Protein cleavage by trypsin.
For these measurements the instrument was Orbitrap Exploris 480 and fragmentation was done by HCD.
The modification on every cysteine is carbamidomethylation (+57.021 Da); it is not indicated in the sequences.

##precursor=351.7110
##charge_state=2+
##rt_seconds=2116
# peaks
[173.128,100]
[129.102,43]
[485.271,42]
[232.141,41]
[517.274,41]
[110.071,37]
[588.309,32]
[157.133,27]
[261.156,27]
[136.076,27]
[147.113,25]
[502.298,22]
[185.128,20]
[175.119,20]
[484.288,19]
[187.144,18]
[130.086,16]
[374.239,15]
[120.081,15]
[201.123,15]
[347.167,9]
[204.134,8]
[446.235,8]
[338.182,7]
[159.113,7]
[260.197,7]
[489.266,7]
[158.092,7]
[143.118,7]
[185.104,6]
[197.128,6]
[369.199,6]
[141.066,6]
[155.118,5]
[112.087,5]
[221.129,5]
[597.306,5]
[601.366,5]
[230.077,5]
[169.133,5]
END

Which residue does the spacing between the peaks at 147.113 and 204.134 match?
Observed 57.021, residue mass 57.021, matched to glycine (G).

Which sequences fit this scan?
TVQLGGK [0.99]

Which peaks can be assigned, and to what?
  147.11 y1
  204.13 y2
  261.16 y3
  374.24 y4
  502.30 y5
  601.37 y6
  201.12 b2
  129.10 y1-H2O
  130.09 y1-NH3
  485.27 y5-NH3
  173.13 a2

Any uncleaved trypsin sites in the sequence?
It has none.

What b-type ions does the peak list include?
b2.

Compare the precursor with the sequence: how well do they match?
Calculated m/z 351.7109 implies an error of +0.4 ppm.

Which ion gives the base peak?
The peak at m/z 173.128 is a2: the first 2 residues (TV), charge 1+, minus CO.